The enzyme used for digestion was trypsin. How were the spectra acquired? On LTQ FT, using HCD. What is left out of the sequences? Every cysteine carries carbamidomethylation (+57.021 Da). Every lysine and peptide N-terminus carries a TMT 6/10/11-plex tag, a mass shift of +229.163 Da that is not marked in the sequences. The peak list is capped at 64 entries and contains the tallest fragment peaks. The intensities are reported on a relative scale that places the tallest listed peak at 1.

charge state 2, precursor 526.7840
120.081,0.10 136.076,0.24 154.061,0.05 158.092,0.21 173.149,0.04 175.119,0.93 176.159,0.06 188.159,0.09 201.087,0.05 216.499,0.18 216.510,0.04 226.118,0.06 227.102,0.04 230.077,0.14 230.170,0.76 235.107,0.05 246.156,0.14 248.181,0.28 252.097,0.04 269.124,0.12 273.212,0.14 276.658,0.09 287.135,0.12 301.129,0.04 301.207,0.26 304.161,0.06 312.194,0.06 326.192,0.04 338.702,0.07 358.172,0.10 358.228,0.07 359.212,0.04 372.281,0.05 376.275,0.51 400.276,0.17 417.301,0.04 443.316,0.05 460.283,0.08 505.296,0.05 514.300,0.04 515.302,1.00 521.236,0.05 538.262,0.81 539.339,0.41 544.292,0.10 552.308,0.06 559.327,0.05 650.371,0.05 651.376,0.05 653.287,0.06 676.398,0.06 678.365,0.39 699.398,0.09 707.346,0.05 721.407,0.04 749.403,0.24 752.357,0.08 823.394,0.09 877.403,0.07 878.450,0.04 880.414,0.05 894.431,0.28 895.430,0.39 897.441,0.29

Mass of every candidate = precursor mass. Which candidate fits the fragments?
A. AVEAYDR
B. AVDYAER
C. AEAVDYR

Result: B, AVDYAER.

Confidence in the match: confident, 99%
Labelled peaks:
  136.076 imm Y
  158.092 y1-NH3
  175.119 y1
  201.087 AE internal
  230.170 tag ion
  235.107 YA internal
  273.212 a1
  287.135 y2-NH3
  301.207 b1
  304.161 y2
  358.172 y3-NH3
  372.281 a2
  400.276 b2
  515.302 b3
  521.236 y4-NH3
  538.262 y4
  650.371 a4
  653.287 y5
  678.365 b4
  721.407 a5
  749.403 b5
  752.357 y6
  878.450 b6